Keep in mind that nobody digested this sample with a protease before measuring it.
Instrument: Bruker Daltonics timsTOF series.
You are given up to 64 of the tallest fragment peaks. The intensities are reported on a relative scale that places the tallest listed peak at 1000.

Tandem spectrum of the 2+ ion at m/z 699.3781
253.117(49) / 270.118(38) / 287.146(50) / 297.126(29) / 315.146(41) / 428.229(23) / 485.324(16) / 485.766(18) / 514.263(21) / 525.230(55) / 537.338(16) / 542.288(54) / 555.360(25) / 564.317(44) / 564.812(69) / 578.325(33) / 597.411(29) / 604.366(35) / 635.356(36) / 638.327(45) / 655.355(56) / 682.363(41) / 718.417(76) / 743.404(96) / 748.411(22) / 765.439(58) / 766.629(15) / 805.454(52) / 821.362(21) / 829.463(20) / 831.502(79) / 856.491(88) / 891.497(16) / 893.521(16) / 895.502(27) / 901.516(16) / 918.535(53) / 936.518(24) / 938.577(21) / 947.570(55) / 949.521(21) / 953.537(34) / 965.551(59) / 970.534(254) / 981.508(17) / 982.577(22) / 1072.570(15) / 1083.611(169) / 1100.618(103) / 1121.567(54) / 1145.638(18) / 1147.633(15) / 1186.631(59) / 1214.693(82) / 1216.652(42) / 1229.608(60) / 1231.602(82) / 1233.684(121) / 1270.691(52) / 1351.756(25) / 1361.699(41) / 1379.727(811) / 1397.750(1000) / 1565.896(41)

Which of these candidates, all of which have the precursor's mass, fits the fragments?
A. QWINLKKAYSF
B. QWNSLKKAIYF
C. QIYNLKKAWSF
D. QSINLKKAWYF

QWINLKKAYSF, candidate A.

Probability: 99%
Peak annotations:
y2	253.12
a2	287.15
b2-18	297.13
b2	315.15
b3	428.23
y8(2+)	485.77
b4-17	525.23
b9-18(2+)	564.32
b9-17(2+)	564.81
y10(2+)	635.36
b5-17	638.33
b5	655.36
y6	743.40
b6-18	765.44
y7	856.49
b7-18	893.52
b8-17	965.55
y8	970.53
b8	982.58
y9	1083.61
b9	1145.64
b10-18	1214.69
precursor	1397.75